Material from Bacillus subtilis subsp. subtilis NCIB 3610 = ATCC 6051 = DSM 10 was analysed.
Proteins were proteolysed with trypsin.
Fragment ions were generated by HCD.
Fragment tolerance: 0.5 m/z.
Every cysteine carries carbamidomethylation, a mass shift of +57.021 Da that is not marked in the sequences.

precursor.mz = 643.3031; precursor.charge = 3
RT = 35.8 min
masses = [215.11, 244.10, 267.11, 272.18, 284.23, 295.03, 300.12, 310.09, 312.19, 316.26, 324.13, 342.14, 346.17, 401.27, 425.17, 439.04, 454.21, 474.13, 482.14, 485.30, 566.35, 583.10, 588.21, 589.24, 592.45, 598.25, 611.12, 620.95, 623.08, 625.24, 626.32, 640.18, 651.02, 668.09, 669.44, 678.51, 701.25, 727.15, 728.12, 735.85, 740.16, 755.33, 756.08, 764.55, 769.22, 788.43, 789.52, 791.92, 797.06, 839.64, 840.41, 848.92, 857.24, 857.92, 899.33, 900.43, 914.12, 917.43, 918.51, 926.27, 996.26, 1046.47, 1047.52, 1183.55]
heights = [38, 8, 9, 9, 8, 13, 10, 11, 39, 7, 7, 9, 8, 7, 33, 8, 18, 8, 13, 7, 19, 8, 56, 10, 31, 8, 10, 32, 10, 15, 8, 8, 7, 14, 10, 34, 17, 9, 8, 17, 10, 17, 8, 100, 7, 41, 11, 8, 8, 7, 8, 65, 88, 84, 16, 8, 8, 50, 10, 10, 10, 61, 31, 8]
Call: TLWGDDGHEESIYLHR - 99%
Elemental formula: C85H122N24O28
Precursor mass error: +0.7 ppm
Matched intensity: 60%
Bond coverage: 14 of 15
Taxon: Bacillus subtilis
Order taken from the database: H15-R16
Annotated peaks: [(312.19, "y2"), (425.17, "y3"), (588.21, "y4"), (701.25, "y5"), (788.43, "y6"), (917.43, "y7"), (1046.47, "y8"), (1183.55, "y9"), (592.45, "y9++"), (620.95, "y10++"), (678.51, "y11++"), (735.85, "y12++"), (764.55, "y13++"), (857.24, "y14++"), (914.12, "y15++"), (215.11, "b2"), (401.27, "b3"), (899.33, "y7-H2O"), (669.44, "y11-H2O++"), (755.33, "y13-H2O++"), (589.24, "y4 isotope"), (789.52, "y6 isotope"), (918.51, "y7 isotope"), (1047.52, "y8 isotope")]